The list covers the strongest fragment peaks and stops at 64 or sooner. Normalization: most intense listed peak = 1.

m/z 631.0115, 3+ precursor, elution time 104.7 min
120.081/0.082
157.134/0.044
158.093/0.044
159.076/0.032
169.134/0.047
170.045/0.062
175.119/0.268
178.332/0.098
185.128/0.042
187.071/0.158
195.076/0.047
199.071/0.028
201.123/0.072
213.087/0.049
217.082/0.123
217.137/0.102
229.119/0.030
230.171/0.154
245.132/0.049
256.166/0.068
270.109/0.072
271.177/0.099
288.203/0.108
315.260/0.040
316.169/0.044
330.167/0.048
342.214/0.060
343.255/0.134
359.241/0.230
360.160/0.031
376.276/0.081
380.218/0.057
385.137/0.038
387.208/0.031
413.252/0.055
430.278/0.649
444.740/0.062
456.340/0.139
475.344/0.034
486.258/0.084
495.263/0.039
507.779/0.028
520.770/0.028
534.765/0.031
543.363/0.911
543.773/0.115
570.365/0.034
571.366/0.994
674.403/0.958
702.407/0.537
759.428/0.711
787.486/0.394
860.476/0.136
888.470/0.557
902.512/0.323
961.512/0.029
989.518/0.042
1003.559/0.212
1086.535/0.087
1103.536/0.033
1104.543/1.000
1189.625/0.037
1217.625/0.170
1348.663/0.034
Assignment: (+229.16)-LLDMGETDLMLAALR
Match probability: 0.99
Share of listed intensity explained: 90%; Source protein: Protein unc-45 homolog A (UNC45A, Q9H3U1); Protein positions: 203-217; Organism: Homo sapiens
Assigned peaks:
120.081/0.082 <n/a>
157.134/0.044 <internal LA-CO>
158.093/0.044 <y1-NH3>
159.076/0.032 <internal GE-CO>
169.134/0.047 <n/a>
170.045/0.062 <n/a>
175.119/0.268 <y1>
178.332/0.098 <n/a>
185.128/0.042 <internal LA>
187.071/0.158 <internal GE>
195.076/0.047 <n/a>
199.071/0.028 <internal TD-H2O>
201.123/0.072 <internal LD-CO>
213.087/0.049 <n/a>
217.082/0.123 <internal TD>
217.137/0.102 <internal LM-CO>
229.119/0.030 <internal LD>
230.171/0.154 <intact tag>
245.132/0.049 <internal LM>
256.166/0.068 <internal LAA>
270.109/0.072 <n/a>
271.177/0.099 <y2-NH3>
288.203/0.108 <y2>
315.260/0.040 <a1>
316.169/0.044 <internal MLA>
330.167/0.048 <internal TDL>
342.214/0.060 <y3-NH3>
343.255/0.134 <b1>
359.241/0.230 <y3>
360.160/0.031 <internal LDM>
376.276/0.081 <n/a>
380.218/0.057 <n/a>
385.137/0.038 <n/a>
387.208/0.031 <internal MLAA>
413.252/0.055 <y4-NH3>
430.278/0.649 <y4>
444.740/0.062 <n/a>
456.340/0.139 <b2>
475.344/0.034 <n/a>
486.258/0.084 <n/a>
495.263/0.039 <n/a>
507.779/0.028 <n/a>
520.770/0.028 <n/a>
534.765/0.031 <n/a>
543.363/0.911 <y5>
543.773/0.115 <n/a>
570.365/0.034 <n/a>
571.366/0.994 <b3>
674.403/0.958 <y6>
702.407/0.537 <b4>
759.428/0.711 <b5>
787.486/0.394 <y7>
860.476/0.136 <a6>
888.470/0.557 <b6>
902.512/0.323 <y8>
961.512/0.029 <n/a>
989.518/0.042 <b7>
1003.559/0.212 <y9>
1086.535/0.087 <b8-H2O>
1103.536/0.033 <n/a>
1104.543/1.000 <b8>
1189.625/0.037 <y11>
1217.625/0.170 <b9>
1348.663/0.034 <b10>

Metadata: Biological source: Homo sapiens. Conditions of this sample: material: cultured cells. Proteins were digested with trypsin. Spectra were recorded on Orbitrap Fusion Lumos using HCD fragmentation.